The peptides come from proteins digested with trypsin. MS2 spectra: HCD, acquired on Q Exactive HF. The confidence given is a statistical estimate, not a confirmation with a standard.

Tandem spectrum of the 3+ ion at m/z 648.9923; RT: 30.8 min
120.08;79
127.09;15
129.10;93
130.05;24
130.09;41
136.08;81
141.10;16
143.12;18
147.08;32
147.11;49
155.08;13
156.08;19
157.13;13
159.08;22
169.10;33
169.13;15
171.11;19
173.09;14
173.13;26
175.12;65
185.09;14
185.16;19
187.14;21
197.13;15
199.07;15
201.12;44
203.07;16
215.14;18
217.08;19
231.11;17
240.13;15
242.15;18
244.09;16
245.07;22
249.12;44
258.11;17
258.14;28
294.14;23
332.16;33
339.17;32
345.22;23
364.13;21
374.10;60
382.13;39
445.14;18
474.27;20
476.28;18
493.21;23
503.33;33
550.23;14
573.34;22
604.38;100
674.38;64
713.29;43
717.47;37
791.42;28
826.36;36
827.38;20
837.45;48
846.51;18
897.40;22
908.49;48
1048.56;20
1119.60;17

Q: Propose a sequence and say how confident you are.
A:
1) DEHPAYLASDEITTVRK | 0.99

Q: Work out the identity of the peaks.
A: y(1)-18 129.10; y(1)-17 130.09; imm. Y 136.08; y(1) 147.11; a(2) 217.08; b(2) 245.07; internal PAY 332.16; b(3)-18 364.13; b(3) 382.13; y(4) 503.33; b(5) 550.23; y(5) 604.38; b(6) 713.29; y(6) 717.47; b(7) 826.36; y(7) 846.51; b(8) 897.40; y(9) 1048.56; y(10) 1119.60